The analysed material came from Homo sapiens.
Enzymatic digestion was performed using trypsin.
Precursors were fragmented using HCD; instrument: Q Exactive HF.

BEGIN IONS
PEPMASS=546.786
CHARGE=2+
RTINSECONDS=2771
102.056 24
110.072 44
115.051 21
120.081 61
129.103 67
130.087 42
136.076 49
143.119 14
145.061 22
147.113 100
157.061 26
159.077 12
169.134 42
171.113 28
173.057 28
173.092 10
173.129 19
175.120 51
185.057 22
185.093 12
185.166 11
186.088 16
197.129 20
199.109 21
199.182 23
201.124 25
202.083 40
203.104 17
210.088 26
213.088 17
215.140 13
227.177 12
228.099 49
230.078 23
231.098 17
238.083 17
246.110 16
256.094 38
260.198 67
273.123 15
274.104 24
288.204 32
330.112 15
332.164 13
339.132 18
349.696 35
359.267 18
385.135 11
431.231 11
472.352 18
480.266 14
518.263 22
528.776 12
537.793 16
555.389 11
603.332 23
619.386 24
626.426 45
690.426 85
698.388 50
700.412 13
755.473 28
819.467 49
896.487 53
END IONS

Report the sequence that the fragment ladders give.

From precursor m/z 546.786 and charge 2+, the neutral mass comes to 1091.557 Da.

y-ion series, C-terminus onward, starting at 19.018 (water plus a proton):
y1 147.113: +128.095 = K
y2 260.198: +113.085 = L/I
y3 359.267: +99.069 = V
y4 472.352: +113.085 = L/I
y5 619.386: +147.034 = M(+15.99)
y6 690.426: +71.040 = A
y7 819.467: +129.041 = E
From the last y ion to the whole peptide (MH+): 273.10 = possibly S + W (order not shown)

b series, read from the N-terminus, starting from a proton (1.007):
b2 173.057: +172.050 = possibly D + G (order not shown)
b3 274.104: +101.047 = T

From these steps alone: [172.050 Da]TEAM(+15.99)LVLK. Read L as L or I.

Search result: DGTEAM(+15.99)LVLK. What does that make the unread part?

172.050: DG, 172.048 by calculation
Calculated mass 1091.553 Da; observed 1091.557 Da.

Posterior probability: 0.99
Marked peaks: 102.056 [imm. E], 129.103 [y1-H2O], 130.087 [y1-NH3], 145.061 [a2], 147.113 [y1], 173.057 [b2], 246.110 [a3], 256.094 [b3-H2O], 260.198 [y2], 274.104 [b3], 332.164 [internal-AM(+15.99)L], 359.267 [y3], 385.135 [b4-H2O], 431.231 [internal-AM(+15.99)LV], 472.352 [y4], 480.266 [y9-H2O(2+)], 555.389 [y5-CH4SO], 619.386 [y5], 626.426 [y6-CH4SO], 690.426 [y6], 755.473 [y7-CH4SO], 819.467 [y7]